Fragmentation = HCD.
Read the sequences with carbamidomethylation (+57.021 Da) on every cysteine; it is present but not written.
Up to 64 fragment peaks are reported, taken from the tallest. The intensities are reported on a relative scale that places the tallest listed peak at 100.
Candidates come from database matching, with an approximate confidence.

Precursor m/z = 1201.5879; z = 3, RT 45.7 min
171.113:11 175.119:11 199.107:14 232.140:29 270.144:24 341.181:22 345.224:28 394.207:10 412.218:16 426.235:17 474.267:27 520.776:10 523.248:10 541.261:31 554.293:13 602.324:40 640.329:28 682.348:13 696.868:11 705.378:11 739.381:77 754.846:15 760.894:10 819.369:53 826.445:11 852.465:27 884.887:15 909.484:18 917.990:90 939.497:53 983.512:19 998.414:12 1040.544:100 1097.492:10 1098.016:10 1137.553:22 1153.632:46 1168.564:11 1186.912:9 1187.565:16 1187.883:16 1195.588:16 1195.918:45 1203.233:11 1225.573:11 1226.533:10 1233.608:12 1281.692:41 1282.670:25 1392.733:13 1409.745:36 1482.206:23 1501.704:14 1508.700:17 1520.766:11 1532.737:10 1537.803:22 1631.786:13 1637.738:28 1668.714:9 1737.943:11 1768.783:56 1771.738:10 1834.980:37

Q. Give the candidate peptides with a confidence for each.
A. [+42.0106]-TPAAAEVPREDSNAGEMPSLQQQITSLHQELGR
Chance of being right: 0.99

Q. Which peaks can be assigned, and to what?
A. y9 (1040.544); y16^2 (917.990); y6 (739.381); b17 (1768.783); b16^2 (819.369); y8 (939.497); y10 (1153.632); precursor-17^3 (1195.918); y11 (1281.692); y5 (602.324); y16 (1834.980); y12 (1409.745); y2 (232.140); b16 (1637.738); y3 (345.224); y7 (852.465); y4 (474.267); y13 (1537.803); y17^2 (983.512); y16-17^2 (909.484); int PSLQ (426.235); b15 (1508.700); precursor-18^3 (1195.588); b15^2 (754.846); b17^2 (884.887); y12-17 (1392.733); b7 (682.348); int PSLQQ (554.293); y1 (175.119); y15 (1737.943); y13-17 (1520.766); y12-17^2 (696.868); y12^2 (705.378); b23^2 (1225.573); int LG (171.113); y13-17^2 (760.894); b21^2 (1097.492); y9^2 (520.776)

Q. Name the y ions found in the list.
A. y1, y2, y3, y4, y5, y6, y7, y8, y9, y10, y11, y12, y13, y15, y16 and y17.

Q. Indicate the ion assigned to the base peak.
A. The m/z 1040.544 peak is y9, meaning the last 9 residues (TSLHQELGR), charge 1+.

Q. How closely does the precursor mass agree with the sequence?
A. We calculate m/z 1201.5883, so the error is -0.3 ppm.